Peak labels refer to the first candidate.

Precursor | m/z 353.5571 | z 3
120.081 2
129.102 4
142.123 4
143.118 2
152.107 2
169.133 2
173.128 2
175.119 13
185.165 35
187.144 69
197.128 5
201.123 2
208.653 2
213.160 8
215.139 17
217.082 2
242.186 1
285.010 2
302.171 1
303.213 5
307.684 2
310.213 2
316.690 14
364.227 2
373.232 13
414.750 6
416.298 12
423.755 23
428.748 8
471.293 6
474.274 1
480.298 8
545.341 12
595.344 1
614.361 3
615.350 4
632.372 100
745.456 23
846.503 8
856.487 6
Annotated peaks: 175.119 [y_1 +R]; 303.213 [y_2 +K]; 416.298 [y_3 +L]; 208.653 [y_3^2+]; 545.341 [y_4 +E]; 632.372 [y_5 +S]; 316.690 [y_5^2+]; 745.456 [y_6 +L]; 373.232 [y_6^2+]; 846.503 [y_7 +T]; 423.755 [y_7^2+]; 480.298 [y_8^2+ +L]; 213.160 [b_2 +VL]; 614.361 [y_5-H2O]; 615.350 [y_5-NH3]; 307.684 [y_5-H2O^2+]; 364.227 [y_6-H2O^2+]; 414.750 [y_7-H2O^2+]; 471.293 [y_8-H2O^2+]; 185.165 [a_2]; 173.128 [internal LS-CO]; 187.144 [internal LT-CO]; 197.128 [internal LT-H2O]; 201.123 [internal LS]; 215.139 [internal LT]; 217.082 [internal SE]; 242.186 [internal LK]; 302.171 [internal TLS]
Match: VLTLSELKR
Reliability: high
Theoretical neutral mass: 1057.6495 Da; Precursor mass error: -0.1 ppm; Explained intensity: 91%; Cleavages seen: 8 of 8; Protein: DNA-directed RNA polymerase III subunit RPC5 (POLR3E, Q9NVU0); Observed mass: 1057.649 Da

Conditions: Sample from Homo sapiens. Fragmentation type: HCD.